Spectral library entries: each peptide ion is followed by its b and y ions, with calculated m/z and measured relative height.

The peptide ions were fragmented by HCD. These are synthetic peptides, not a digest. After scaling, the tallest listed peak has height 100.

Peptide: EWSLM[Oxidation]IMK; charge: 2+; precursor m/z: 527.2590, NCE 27
147.11 23 y1+
278.15 20 y2+
316.13 4 b2+
326.18 2 y5++
369.70 13 y6++
391.24 19 y3+
462.74 3 y7++
538.27 43 y4+
651.36 24 y5+
738.39 100 y6+
924.47 3 y7+

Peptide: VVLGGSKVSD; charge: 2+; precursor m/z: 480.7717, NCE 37
134.04 7 y1+
199.14 100 b2+
221.08 9 y2+
312.23 3 b3+
320.15 1 y3+
381.70 2 y8++
426.27 2 b5+
448.24 14 y4+
513.30 3 b6+
535.27 6 y5+
592.29 13 y6+
641.40 3 b7+
649.32 49 y7+
740.47 1 b8+
762.40 35 y8+
861.47 6 y9+

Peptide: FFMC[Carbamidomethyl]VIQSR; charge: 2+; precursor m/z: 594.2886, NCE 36
175.12 11 y1+
262.15 9 y2+
295.14 35 b2+
381.70 1 y6++
390.21 18 y3+
426.18 2 b3+
503.29 40 y4+
602.36 45 y5+
762.39 84 y6+
893.43 100 y7+
1040.50 11 y8+

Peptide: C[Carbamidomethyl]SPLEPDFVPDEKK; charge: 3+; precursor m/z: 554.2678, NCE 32
147.11 5 y1+
248.07 10 b2+
275.21 9 y2+
308.67 17 y5++
345.12 3 b3+
358.20 3 y6++
404.25 10 y3+
458.21 7 b4+
519.28 6 y4+
537.78 8 y9++
587.25 25 b5+
616.33 100 y5+
707.37 11 y12++
715.40 10 y6+
799.33 13 b7+
862.47 9 y7+
946.40 13 b8+
977.49 5 y8+
1074.55 18 y9+
1203.59 3 y10+

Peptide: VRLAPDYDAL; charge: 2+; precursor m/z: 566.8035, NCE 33
132.10 21 y1+
203.14 16 y2+
256.18 4 b2+
269.18 1 b5++
326.69 1 b6++
369.26 3 b3+
408.22 3 b7++
440.30 37 b4+
465.74 4 b8++
652.38 71 b6+
693.31 2 y6+
815.44 13 b7+
930.47 100 b8+
1001.51 20 b9+

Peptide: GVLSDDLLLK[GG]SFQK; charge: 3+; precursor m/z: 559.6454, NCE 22
147.11 4 y1+
157.10 24 b2+
270.18 7 b3+
275.17 1 y2+
357.21 1 b4+
376.21 2 y5++
422.24 2 y3+
432.75 3 y6++
489.29 2 y7++
509.27 11 y4+
603.35 1 y9++
660.86 7 y10++
700.35 1 b7+
704.38 44 y11++
751.41 10 y5+
760.92 100 y12++
813.44 1 b8+
864.49 8 y6+
977.58 3 y7+

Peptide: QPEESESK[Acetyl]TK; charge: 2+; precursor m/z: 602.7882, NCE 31
147.11 20 y1+
248.16 37 y2+
418.27 16 y3+
505.30 50 y4+
538.76 10 y9++
634.34 34 y5+
721.37 100 y6+
850.42 31 y7+
979.46 41 y8+

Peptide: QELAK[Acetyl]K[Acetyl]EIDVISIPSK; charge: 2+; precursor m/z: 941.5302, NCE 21
147.11 2 y1+
258.11 6 b2+
331.20 100 y3+
371.19 7 b3+
442.23 3 b4+
444.28 7 y4+
531.31 15 y5+
612.34 7 b5+
644.40 6 y6+
720.92 5 y12++
756.44 3 y13++
782.44 7 b6+
812.98 6 y14++
858.49 8 y8+
971.58 3 y9+
1024.57 3 b8+
1100.62 17 y10+
1139.59 2 b9+
1238.66 7 b10+
1270.73 18 y11+
1351.75 12 b11+
1438.78 5 b12+
1440.83 8 y12+
1511.87 8 y13+
1551.86 7 b13+

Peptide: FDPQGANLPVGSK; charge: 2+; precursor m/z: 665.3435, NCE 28
263.10 3 b2+
291.17 4 y3+
485.77 2 y10++
487.29 9 y5+
534.30 100 y11++
591.81 2 y12++
600.37 2 y6+
616.27 1 b6+
714.41 4 y7+
785.45 3 y8+
842.47 19 y9+
970.53 3 y10+
1067.58 6 y11+

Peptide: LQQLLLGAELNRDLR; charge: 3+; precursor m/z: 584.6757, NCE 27
175.12 47 y1+
242.15 78 b2+
288.20 35 y2+
370.21 8 b3+
403.23 6 y3+
458.25 46 y7++
483.29 7 b4+
493.77 14 y8++
522.28 14 y9++
559.33 43 y4+
578.83 19 y10++
596.38 55 b5+
635.37 26 y11++
673.37 1 y5+
691.91 30 y12++
732.91 16 b13++
755.94 100 y13++
766.48 24 b7+
786.46 65 y6+
819.97 21 y14++
837.52 31 b8+
915.50 65 y7+
986.54 31 y8+
1079.65 7 b10+

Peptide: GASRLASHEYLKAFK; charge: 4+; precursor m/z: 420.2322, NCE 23
129.07 8 b2+
147.11 6 y1+
183.11 2 y3++
247.16 1 y4++
278.66 3 b6++
294.18 2 y2+
345.86 5 y8+++
365.22 8 y3+
372.20 2 b4+
374.87 4 y9+++
385.23 2 y6++
390.71 2 b8++
398.55 1 y10+++
449.76 3 y7++
455.23 5 b9++
485.28 2 b5+
488.28 2 y12+++
493.31 2 y4+
517.29 100 y13+++
518.28 14 y8++
536.76 9 b10++
540.97 9 y14+++
556.32 3 b6+
561.80 11 y9++
593.30 5 b11++
597.32 2 y10++
643.35 2 b7+
657.35 1 b12++
769.46 1 y6+
898.50 1 y7+

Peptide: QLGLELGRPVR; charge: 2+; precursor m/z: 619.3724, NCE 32
175.12 100 y1+
242.15 22 b2+
299.17 15 b3+
349.23 20 y6++
371.24 32 y3+
498.80 17 y9++
532.32 5 b10++
541.30 2 b5+
555.34 12 y10++
584.36 7 y5+
697.45 17 y6+
711.40 2 b7+
826.49 7 y7+
867.50 15 b8+
996.59 17 y9+
1063.63 22 b10+